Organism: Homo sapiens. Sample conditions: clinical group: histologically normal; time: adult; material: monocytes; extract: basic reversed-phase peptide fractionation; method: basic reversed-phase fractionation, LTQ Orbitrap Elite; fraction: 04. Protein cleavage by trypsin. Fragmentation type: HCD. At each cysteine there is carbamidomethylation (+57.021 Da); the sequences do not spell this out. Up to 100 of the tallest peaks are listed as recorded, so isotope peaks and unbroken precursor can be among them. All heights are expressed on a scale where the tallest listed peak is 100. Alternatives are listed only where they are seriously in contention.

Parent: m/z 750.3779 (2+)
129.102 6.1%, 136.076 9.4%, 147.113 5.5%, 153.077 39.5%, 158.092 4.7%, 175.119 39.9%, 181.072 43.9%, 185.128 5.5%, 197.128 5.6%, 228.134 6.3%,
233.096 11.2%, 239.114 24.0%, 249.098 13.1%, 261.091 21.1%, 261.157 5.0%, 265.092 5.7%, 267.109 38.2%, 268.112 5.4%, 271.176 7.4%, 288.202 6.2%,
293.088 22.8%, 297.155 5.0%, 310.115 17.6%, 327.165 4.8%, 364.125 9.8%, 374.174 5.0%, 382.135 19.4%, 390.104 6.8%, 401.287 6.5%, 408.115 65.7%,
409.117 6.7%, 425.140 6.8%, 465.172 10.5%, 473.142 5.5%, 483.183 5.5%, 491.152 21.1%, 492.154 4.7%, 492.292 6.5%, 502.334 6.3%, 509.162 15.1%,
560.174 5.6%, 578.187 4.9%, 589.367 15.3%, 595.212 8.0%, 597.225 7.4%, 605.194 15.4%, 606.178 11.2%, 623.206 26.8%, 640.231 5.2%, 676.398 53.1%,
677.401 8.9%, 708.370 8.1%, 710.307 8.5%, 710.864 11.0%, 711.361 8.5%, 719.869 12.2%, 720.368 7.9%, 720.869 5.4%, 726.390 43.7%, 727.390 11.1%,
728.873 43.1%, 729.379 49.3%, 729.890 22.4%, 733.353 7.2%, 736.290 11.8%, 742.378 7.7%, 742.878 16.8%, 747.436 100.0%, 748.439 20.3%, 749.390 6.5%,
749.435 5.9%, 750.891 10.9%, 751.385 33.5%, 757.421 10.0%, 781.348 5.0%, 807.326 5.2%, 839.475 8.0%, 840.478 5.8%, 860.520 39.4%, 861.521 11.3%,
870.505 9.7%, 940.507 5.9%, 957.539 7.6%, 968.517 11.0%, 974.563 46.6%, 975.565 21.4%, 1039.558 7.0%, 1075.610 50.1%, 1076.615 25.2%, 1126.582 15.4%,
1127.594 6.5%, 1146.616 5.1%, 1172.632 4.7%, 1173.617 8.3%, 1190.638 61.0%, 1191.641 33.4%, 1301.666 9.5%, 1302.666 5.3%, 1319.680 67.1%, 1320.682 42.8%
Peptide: [Carbamyl]-HEDTNLASSTLLR
P(correct): 70%
Lower-ranked matches: [Carbamyl]-HEDTNLASSTIIR [30%]
Leucine and isoleucine cannot be told apart here.
Interpreted peaks for the first candidate:
| m/z | ion |
|---|---|
| 153.077 | a1 |
| 158.092 | y1-NH3 |
| 175.119 | y1 |
| 181.072 | b1 |
| 185.128 | int LA |
| 228.134 | int NL |
| 271.176 | y2-NH3 |
| 288.202 | y2 |
| 310.115 | b2 |
| 401.287 | y3 |
| 425.140 | b3 |
| 502.334 | y4 |
| 589.367 | y5 |
| 623.206 | b5-NH3 |
| 640.231 | b5 |
| 676.398 | y6 |
| 677.401 | y6 iso1 |
| 736.290 | b6-NH3 |
| 747.436 | y7 |
| 748.439 | y7 iso1 |
| 807.326 | b7-NH3 |
| 860.520 | y8 |
| 861.521 | y8 iso1 |
| 957.539 | y9-NH3 |
| 974.563 | y9 |
| 975.565 | y9 iso1 |
| 1075.610 | y10 |
| 1076.615 | y10 iso1 |
| 1172.632 | y11-H2O |
| 1173.617 | y11-NH3 |
| 1190.638 | y11 |
| 1191.641 | y11 iso1 |
| 1301.666 | y12-H2O |
| 1302.666 | y12-H2O iso1 |
| 1319.680 | y12 |
| 1320.682 | y12 iso1 |